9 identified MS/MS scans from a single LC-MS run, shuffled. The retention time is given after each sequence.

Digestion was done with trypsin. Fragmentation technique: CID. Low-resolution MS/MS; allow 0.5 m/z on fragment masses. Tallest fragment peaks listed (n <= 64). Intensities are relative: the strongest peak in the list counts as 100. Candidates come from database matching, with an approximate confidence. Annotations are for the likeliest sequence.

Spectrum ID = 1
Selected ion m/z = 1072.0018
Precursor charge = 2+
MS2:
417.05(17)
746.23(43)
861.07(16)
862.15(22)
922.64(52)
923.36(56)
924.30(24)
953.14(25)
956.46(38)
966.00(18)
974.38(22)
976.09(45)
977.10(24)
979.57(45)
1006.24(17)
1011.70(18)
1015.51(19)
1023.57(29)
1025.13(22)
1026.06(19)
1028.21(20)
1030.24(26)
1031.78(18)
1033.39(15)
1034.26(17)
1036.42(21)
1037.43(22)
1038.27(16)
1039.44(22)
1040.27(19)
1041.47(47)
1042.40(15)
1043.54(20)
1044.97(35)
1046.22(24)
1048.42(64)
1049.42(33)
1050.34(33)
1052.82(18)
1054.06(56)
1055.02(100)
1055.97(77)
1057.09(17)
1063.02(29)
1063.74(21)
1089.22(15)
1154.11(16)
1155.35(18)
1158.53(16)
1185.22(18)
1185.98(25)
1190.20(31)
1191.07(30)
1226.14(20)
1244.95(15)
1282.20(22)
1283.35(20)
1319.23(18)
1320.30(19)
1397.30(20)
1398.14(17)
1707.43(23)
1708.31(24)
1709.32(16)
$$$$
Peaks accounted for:
y3 +ELR: 417.05
y6 +TLD: 746.23
y7 +D: 861.07
y8 +D: 976.09
y9 +I: 1089.22
y10 +T: 1190.20
y11 +E: 1319.23
y14 +DC(cam)L: 1707.43
y15^2+ +H: 922.64
y16^2+ +L: 979.57
b8: 953.14
b9 +T: 1054.06
b11 +ID: 1282.20
b12 +D: 1397.30
precursor-18^2+: 1063.02
y8 iso1: 977.10
b11 iso1: 1283.35
b12 iso1: 1398.14
y14 iso1: 1708.31
Peptide: NALHDC(cam)LETIDDTLDELR
ID confidence: 99%
Not ruled out: none close
Retention time: 77.5 min

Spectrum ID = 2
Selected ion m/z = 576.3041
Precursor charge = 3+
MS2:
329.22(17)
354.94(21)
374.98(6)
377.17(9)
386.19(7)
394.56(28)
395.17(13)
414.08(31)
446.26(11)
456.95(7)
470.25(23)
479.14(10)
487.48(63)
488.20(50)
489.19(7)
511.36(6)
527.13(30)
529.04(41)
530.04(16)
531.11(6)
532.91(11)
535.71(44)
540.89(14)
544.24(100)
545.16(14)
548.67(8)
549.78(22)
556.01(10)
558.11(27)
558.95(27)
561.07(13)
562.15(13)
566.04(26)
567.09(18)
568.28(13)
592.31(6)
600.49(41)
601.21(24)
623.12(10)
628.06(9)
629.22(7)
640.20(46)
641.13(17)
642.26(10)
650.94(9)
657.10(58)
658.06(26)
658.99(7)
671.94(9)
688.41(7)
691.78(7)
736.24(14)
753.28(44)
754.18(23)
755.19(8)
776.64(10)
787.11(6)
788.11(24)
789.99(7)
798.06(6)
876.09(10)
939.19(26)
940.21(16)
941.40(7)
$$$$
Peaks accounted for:
y4: 414.08
y5 +D: 529.04
y6^2+ +Q: 329.22
y7 +M: 788.11
y7^2+: 394.56
y8^2+ +W: 487.48
y9^2+ +L: 544.24
y10^2+ +L: 600.49
b5: 527.13
b6 +L: 640.20
b7 +L: 753.28
b7^2+: 377.17
b8^2+ +W: 470.25
b9^2+ +M: 535.71
b14^2+: 776.64
b6-17: 623.12
y6 or b11^2+: 657.10
y5 iso1: 530.04
b6 iso1: 641.13
b7 iso1: 754.18
Peptide: LENAVLLWMQDPAAR
ID confidence: 99%
Not ruled out: none close
Retention time: 76.1 min

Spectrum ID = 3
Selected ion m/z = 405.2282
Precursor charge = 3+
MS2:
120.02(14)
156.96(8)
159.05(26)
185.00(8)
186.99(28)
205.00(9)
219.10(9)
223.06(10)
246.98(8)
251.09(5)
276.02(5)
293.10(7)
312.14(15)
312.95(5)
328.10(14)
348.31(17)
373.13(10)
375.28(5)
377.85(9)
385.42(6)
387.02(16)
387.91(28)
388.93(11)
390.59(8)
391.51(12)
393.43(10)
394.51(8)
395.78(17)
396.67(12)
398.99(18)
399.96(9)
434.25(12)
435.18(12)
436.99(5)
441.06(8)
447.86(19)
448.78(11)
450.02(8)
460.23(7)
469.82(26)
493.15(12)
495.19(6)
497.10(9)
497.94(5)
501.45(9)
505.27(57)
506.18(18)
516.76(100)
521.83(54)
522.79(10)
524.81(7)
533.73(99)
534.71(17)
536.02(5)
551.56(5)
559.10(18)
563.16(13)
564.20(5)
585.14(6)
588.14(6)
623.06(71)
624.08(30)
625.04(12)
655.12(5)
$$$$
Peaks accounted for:
y2 +HR: 312.14
y3 +E: 441.06
y5^2+ +TL: 328.10
y6^2+ +V: 377.85
y7^2+ +I: 434.25
y8^2+ +A: 469.82
y9^2+ +A: 505.27
y10^2+ +G: 533.73
b2 +FG: 205.00
b3 +A: 276.02
b5 +AI: 460.23
b2-18: 186.99
immonium F: 120.02
Peptide: FGAAIVTLEHR
ID confidence: 99%
Not ruled out: none close
Retention time: 41.4 min

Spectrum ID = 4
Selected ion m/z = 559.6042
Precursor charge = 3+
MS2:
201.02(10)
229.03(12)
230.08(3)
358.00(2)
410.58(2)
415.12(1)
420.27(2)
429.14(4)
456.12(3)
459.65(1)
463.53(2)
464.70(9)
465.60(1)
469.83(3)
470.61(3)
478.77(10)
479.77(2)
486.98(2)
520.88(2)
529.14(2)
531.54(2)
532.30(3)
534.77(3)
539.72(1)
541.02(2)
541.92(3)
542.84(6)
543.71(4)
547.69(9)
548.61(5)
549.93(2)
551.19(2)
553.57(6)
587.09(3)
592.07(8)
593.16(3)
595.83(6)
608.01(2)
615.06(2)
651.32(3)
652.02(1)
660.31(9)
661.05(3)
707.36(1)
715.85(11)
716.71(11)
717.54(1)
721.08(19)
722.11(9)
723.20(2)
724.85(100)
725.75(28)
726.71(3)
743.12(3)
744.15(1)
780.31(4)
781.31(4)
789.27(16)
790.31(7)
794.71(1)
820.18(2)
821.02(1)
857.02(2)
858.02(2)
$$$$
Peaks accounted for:
y5: 592.07
y6 +E: 721.08
y10^2+: 595.83
y11^2+ +E: 660.31
y12^2+ +E: 724.85
y13^2+ +E: 789.27
b2 +VE: 229.03
b3 +E: 358.00
b4 +E: 486.98
b6 +QK: 743.12
b7^2+ +N: 429.14
b8^2+ +V: 478.77
y12-18^2+: 715.85
a2: 201.02
y5 iso1: 593.16
b6 iso1: 744.15
Peptide: VEEEQKNVEEQTSK
ID confidence: 99%
Not ruled out: none close
Retention time: 18.1 min

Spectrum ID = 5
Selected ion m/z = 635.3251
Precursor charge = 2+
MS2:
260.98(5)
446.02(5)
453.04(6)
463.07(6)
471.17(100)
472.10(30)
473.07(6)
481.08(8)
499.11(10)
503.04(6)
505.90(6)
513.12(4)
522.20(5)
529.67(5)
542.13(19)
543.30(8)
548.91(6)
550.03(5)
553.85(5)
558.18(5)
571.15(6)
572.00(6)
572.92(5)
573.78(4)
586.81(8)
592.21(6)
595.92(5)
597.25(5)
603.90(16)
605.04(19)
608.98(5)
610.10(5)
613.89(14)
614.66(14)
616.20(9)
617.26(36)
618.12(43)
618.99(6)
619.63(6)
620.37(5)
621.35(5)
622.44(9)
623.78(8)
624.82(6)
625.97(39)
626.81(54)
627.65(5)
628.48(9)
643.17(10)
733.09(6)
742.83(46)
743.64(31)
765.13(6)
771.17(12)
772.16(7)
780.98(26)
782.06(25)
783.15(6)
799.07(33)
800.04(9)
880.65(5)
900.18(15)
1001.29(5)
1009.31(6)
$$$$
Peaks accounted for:
y2 +NK: 260.98
y4 +PI: 471.17
y5 +A: 542.13
y6 +T: 643.17
y7 +Q: 771.17
y8 +E: 900.18
y9 +T: 1001.29
b5: 499.11
b8 +QTA: 799.07
b10 +PI: 1009.31
y4-18: 453.04
b5-18: 481.08
b6-18: 608.98
b6-17: 610.10
precursor-18^2+: 625.97
y4 iso1: 472.10
y5 iso1: 543.30
y7 iso1: 772.16
b8 iso1: 800.04
Peptide: GPNTEQTAPINK
ID confidence: 99%
Not ruled out: none close
Retention time: 21.0 min

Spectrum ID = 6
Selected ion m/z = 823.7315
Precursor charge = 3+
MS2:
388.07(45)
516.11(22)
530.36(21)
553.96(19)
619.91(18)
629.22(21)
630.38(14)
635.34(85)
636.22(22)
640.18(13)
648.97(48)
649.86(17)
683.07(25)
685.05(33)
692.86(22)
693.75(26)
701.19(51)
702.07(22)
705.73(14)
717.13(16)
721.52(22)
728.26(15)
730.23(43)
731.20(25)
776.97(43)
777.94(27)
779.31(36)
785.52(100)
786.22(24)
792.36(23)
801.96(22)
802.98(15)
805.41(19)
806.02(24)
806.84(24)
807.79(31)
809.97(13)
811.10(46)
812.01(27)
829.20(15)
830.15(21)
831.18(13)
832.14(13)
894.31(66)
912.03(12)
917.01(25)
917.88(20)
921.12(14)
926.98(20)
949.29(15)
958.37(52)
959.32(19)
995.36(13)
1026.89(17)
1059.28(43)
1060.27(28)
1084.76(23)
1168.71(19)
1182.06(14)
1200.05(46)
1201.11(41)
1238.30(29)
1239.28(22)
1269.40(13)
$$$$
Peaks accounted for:
y4: 388.07
y5 +K: 516.11
y6 +L: 629.22
y7 +T: 730.23
y8 +V: 829.20
y9 +E: 958.37
y10 +T: 1059.28
y10^2+: 530.36
y12^2+ +PI: 635.34
y13^2+ +D: 692.86
y14^2+ +A: 728.26
y15^2+ +P: 776.97
y17^2+ +FS: 894.31
y19^2+ +HE: 1026.89
y19^3+: 685.05
y22^3+ +GDE: 785.52
b5: 553.96
b6 +E: 683.07
b7 +F: 830.15
b12^2+: 648.97
b13^2+ +I: 705.73
b12-18^2+: 640.18
y7 iso1: 731.20
b7 iso1: 831.18
y9 iso1: 959.32
y10 iso1: 1060.27
Peptide: DGDEHEFSPADPITEVTLKPGSK
ID confidence: 99%
Not ruled out: none close
Retention time: 52.1 min

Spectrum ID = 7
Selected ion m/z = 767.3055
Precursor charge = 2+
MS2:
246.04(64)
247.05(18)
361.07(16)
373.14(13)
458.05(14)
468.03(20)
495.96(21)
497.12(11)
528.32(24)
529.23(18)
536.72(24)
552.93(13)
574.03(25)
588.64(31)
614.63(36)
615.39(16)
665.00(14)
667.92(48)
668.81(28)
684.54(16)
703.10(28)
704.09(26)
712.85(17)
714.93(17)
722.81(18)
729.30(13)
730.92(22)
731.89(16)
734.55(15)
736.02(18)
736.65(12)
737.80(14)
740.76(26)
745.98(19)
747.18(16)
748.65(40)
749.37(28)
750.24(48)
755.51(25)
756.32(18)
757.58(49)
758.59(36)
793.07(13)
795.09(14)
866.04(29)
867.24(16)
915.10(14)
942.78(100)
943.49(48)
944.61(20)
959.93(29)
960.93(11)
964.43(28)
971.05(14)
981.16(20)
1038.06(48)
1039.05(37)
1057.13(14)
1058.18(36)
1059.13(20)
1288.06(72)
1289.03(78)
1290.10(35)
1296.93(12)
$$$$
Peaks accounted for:
y2 +AR: 246.04
y3 +D: 361.07
y5 +NV: 574.03
y6 +E: 703.10
y7 +Y: 866.04
y8 +D: 981.16
y9 +G: 1038.06
b4: 495.96
b5 +G: 552.93
b6 +D: 667.92
b8 +YE: 959.93
b11 +NVD: 1288.06
b9-17: 1057.13
b8 iso1: 960.93
y9 iso1: 1039.05
Peptide: (pyro)-QSC(cam)HGDYENVDAR
ID confidence: 99%
Not ruled out: none close
Retention time: 26.2 min

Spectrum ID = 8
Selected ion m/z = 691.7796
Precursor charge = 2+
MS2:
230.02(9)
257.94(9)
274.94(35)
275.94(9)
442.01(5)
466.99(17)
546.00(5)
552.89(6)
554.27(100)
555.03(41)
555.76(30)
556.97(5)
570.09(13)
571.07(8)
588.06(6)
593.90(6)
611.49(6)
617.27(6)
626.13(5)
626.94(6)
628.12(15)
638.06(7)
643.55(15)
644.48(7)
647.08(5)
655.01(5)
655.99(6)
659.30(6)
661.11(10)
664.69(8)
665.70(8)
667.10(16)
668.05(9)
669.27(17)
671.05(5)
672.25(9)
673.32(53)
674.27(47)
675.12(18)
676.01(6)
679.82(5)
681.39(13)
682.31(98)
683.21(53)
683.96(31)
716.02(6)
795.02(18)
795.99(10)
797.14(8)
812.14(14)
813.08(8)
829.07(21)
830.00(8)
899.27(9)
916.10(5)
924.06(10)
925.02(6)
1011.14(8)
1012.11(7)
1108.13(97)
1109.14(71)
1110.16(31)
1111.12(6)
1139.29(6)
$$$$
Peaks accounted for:
y3 +C(cam)C(cam)K: 466.99
y5 +IS: 667.10
y6 +Q: 795.02
y7 +E: 924.06
y8 +S: 1011.14
y9 +P: 1108.13
y10^2+ +N: 611.49
b2 +C(cam)N: 274.94
b5 +PSE: 588.06
b6 +Q: 716.02
b7 +I: 829.07
b8 +S: 916.10
b2-17: 257.94
b4-17: 442.01
b5-18: 570.09
b7-17: 812.14
b8-17: 899.27
y4 or y9^2+: 554.27
precursor-18^2+: 682.31
y6 iso1: 795.99
b7-17 iso1: 813.08
b7 iso1: 830.00
y7 iso1: 925.02
y9 iso1: 1109.14
Peptide: C(cam)NPSEQISC(cam)C(cam)K
ID confidence: 99%
Not ruled out: none close
Retention time: 23.0 min

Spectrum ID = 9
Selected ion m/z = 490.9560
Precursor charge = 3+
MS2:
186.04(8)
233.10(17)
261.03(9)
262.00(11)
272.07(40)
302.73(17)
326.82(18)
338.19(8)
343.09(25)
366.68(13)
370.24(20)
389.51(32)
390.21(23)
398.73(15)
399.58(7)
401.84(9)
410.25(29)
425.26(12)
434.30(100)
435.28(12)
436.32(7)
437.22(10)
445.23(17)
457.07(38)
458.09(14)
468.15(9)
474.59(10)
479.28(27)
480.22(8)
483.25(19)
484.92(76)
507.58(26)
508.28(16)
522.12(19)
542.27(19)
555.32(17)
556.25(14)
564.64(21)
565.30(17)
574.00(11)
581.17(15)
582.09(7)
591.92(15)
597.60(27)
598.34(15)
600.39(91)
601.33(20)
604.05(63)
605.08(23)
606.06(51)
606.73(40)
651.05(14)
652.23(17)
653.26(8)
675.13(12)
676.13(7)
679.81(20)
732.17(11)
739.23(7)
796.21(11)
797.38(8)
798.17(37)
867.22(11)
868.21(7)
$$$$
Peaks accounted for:
y2 +PR: 272.07
y3 +A: 343.09
y4 +N: 457.07
y5 +F: 604.05
y5^2+: 302.73
y6 +A: 675.13
y6^2+: 338.19
y7 +G: 732.17
y7^2+: 366.68
y8^2+ +S: 410.25
b4: 468.15
b5 +I: 581.17
b6 +A: 652.23
b6^2+: 326.82
b7 +S: 739.23
b7^2+: 370.24
b8^2+ +G: 398.73
b9^2+ +A: 434.30
b11^2+ +FN: 564.64
b12^2+ +A: 600.39
precursor-18^3+: 484.92
y4 iso1: 458.09
b5 iso1: 582.09
y5 iso1: 605.08
b6 iso1: 653.26
y6 iso1: 676.13
Peptide: RLVVIASGAFNAPR
ID confidence: 99%
Not ruled out: none close
Retention time: 44.5 min